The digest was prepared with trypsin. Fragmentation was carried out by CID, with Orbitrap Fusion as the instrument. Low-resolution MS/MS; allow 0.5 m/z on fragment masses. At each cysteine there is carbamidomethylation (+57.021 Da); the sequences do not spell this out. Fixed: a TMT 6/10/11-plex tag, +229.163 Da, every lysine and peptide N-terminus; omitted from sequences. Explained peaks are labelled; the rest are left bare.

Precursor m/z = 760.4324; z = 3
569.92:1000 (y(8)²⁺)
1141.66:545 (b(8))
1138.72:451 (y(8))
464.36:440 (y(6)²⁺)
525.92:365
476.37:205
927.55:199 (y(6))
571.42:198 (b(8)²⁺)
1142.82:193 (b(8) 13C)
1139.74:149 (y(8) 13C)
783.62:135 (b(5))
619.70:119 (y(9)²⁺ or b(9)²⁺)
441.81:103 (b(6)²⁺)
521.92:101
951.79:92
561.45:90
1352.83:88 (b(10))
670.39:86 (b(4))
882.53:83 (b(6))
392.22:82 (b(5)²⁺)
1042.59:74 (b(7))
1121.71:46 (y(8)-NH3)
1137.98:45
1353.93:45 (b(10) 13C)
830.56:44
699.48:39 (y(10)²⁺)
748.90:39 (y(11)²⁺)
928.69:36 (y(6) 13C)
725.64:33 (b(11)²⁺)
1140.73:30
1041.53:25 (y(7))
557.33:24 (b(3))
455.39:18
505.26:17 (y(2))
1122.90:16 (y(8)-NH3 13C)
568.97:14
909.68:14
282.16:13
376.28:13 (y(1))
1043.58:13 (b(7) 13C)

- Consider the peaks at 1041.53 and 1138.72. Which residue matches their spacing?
  Subtraction gives 97.19, which matches the residue mass of proline (P) (97.05).

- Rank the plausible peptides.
  NNVLIVCVPNPPIDEK
ID confidence: very strong, 99%

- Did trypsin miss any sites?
  Missed cleavages: none.

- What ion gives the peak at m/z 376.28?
  mz=376.28; ion=y(1); description=the last residue (K), charge 1+